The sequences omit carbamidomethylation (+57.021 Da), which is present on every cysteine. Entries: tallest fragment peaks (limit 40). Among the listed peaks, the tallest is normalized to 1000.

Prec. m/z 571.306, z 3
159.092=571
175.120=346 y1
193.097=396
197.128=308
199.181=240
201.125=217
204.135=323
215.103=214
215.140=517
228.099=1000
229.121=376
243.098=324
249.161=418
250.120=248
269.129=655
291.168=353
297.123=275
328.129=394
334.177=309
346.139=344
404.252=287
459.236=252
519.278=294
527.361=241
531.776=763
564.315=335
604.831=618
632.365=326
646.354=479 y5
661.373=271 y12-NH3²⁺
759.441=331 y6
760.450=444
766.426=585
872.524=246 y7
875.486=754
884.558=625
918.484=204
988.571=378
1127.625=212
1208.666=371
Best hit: VNCVNPGVILTELQR
ID confidence: 0.90
Modifications: only the fixed ones
Share of listed intensity explained: 11%
Bond coverage: 4 of 14
Protein: Short-chain dehydrogenease/reductase (692844, Q2F652)
Organism: Bombyx mori
Residues the ladder does not order: V1-V8, T11-Q14

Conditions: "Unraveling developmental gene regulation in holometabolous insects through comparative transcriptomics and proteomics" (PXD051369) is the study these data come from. The analysed material came from Bombyx mori. Sample conditions: material: whole animal; time: pupa, day 3 post-pupation; stage: pupa. Peptides were produced with trypsin as the protease. Instrument: Orbitrap Exploris 480, HCD.